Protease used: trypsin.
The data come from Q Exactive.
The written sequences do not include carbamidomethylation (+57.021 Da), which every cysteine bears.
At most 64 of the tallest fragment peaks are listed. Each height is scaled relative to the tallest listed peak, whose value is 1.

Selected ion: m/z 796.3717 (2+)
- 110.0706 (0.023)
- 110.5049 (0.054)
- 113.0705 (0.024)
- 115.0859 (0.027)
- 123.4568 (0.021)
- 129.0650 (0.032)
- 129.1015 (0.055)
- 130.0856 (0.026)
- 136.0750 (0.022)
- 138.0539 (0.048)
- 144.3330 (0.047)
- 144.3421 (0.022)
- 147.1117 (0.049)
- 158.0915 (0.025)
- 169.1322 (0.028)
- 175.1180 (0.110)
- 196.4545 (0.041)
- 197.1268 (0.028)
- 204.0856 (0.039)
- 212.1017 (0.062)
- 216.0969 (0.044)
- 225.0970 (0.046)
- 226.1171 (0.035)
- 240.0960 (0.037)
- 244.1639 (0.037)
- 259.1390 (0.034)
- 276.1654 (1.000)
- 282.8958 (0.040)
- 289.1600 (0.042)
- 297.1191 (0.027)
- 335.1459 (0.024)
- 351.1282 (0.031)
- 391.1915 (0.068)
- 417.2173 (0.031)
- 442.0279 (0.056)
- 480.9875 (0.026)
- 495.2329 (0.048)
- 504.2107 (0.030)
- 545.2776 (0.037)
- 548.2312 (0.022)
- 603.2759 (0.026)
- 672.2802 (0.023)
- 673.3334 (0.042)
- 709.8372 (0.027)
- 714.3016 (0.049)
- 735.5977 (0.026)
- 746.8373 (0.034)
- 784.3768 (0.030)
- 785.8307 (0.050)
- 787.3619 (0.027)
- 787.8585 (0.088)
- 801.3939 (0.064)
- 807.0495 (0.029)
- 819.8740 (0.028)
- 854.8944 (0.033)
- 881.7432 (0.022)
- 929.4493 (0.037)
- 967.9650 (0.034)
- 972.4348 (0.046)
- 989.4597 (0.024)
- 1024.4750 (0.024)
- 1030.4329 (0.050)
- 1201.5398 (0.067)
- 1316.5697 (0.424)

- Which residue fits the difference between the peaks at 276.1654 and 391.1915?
  The gap comes to 115.0261. The residue that fits is aspartate (D), residue mass 115.0269.

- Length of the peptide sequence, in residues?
  Number of residues: 13.

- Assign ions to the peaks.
  175.1180 -> y1 | 276.1654 -> y2 | 391.1915 -> y3 | 989.4597 -> y8 | 495.2329 -> y8^2 | 746.8373 -> y12^2 | 197.1268 -> b2 | 603.2759 -> b5 | 1201.5398 -> b10 | 1316.5697 -> b11 | 158.0915 -> y1-17 | 259.1390 -> y2-17 | 972.4348 -> y8-17 | 169.1322 -> a2 | 787.3619 -> prec-18^2 | 787.8585 -> prec-17^2 | 212.1017 -> int. PN | 714.3016 -> int. PRETDD | 136.0750 -> Imm-Y

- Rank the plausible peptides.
  - VPNYEPRETDDTR - 0.99

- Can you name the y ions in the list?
  y1, y2, y3, y8 and y12.

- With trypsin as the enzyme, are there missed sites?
  1 altogether: after R7.